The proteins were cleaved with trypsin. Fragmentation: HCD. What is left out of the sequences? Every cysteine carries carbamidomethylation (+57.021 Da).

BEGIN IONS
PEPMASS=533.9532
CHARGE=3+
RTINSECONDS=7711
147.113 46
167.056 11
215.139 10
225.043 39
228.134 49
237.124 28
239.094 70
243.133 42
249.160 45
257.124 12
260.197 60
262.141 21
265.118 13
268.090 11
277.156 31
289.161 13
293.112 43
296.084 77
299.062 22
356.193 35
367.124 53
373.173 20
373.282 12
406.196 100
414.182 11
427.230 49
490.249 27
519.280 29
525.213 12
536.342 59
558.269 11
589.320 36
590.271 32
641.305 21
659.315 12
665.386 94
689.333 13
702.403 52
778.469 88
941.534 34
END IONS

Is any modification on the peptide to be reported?
No modification to report.

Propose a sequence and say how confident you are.
  VQQAMTYLEYIIK | 0.99

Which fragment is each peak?
y1 at 147.113 | y2 at 260.197 | y3 at 373.282 | y4 at 536.342 | y5 at 665.386 | y6 at 778.469 | y7 at 941.534 | b2 at 228.134 | b3 at 356.193 | b4 at 427.230 | b5 at 558.269 | b6 at 659.315 | b6-H2O at 641.305 | internal YLE at 406.196 | internal LEYI at 519.280

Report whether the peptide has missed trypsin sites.
No missed cleavages.

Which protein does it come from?
Adventurous gliding motility protein U (B9G79_14345, A0A1Z3NB59, Bdellovibrio bacteriovorus), residues 291 to 303.

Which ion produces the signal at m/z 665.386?
That's y5 at m/z 665.386, in other words the last 5 residues (EYIIK), charge 1+.